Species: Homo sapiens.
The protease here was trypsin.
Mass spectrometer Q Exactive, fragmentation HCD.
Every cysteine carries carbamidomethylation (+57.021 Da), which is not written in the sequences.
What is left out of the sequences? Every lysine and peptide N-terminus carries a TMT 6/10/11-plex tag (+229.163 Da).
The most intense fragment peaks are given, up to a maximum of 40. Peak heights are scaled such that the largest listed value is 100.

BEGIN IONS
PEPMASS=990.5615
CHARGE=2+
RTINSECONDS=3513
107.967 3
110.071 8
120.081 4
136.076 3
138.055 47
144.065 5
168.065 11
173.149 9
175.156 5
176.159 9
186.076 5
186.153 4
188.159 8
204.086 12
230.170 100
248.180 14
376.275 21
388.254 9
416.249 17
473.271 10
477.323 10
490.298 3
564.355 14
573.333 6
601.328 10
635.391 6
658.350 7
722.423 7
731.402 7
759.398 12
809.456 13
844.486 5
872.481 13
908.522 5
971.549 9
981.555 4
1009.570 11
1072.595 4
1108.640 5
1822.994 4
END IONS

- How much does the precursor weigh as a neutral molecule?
  Take the m/z, subtract 1.00728, multiply what remains by 2, and you get 1979.108 Da.

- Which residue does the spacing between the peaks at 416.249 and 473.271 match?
  The two peaks differ by 57.022; this matches glycine (G), residue mass 57.021.

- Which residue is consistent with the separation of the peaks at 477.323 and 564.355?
  The match is serine (S): gap 87.032, residue mass 87.032.

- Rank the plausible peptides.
  WGQGTLVTVSSASTK, probability 99%

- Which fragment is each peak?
  tag ion	230.17
y1+	376.28
b1+	416.25
y3+	564.36
y6+	809.46
b6+	872.48
b5+	759.40
y8+	1009.57
b3+	601.33
y2+	477.32
b2+	473.27
a1+	388.25
b7+	971.55
a5+	731.40
y5+	722.42
b4+	658.35
a3+	573.33
y4+	635.39
a6+	844.49
y9+	1108.64
y7+	908.52
b8+	1072.60
p-H2O++	981.56

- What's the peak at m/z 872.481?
  m/z 872.481, ion b6+, the first 6 residues (WGQGTL), charge 1+.